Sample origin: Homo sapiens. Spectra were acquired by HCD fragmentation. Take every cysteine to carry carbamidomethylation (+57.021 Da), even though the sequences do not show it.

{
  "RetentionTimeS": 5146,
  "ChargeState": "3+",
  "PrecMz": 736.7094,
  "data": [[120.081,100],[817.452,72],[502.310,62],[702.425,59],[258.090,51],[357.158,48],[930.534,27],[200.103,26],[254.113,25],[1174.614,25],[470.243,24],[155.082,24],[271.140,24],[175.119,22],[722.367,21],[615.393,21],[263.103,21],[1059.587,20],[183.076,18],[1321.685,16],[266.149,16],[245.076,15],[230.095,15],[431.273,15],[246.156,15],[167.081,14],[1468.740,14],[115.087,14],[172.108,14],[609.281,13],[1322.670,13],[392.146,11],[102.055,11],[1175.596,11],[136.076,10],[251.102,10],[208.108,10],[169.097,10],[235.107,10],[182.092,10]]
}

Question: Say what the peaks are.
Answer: y4 431.273 | y5 +A 502.310 | y6 +I 615.393 | y7 +S 702.425 | y8 +D 817.452 | y9 +L 930.534 | y10 +E 1059.587 | y11 +D 1174.614 | y12 +F 1321.685 | y13 +F 1468.740 | b2 +QA 200.103 | b3 +A 271.140 | b2-18 182.092 | b2-17 183.076 | b3-17 254.113 | b6-18 609.281 | b7-18 722.367 | a2 172.108 | internal AP 169.097 | internal PC-28 230.095 | internal FD-28 235.107 | internal DE 245.076 | internal PC 258.090 | internal FD 263.103 | internal PCV 357.158 | internal FDE 392.146 | internal PCVL 470.243 | immonium E 102.055 | immonium F 120.081

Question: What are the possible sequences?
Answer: QAAPCVLFFDELDSIAKARG
ID confidence: very strong, 99%